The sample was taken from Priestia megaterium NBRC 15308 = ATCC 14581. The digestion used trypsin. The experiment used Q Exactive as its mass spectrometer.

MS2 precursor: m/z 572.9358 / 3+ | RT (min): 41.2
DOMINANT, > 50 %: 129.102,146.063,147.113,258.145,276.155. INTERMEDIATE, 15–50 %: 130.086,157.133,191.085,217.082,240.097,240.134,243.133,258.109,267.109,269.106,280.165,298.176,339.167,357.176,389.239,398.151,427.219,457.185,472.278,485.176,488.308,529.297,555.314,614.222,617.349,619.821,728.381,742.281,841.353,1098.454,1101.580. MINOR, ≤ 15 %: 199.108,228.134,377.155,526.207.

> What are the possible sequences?
MSEMHEQVQEVLEK
Estimated confidence: 99%
Other contenders: none in contention

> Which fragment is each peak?
y2-18 = 258.15, y1-18 = 129.10, y2 = 276.16, y1 = 147.11, y3 = 389.24, y1-17 = 130.09, a2 = 191.09, y4 = 488.31, int(EQV) = 357.18, y9 = 1101.58, int(EMH) = 398.15, y10^2 = 619.82, y6-17 = 728.38, y5 = 617.35, int(EQV-18) = 339.17, int(MHEQ) = 526.21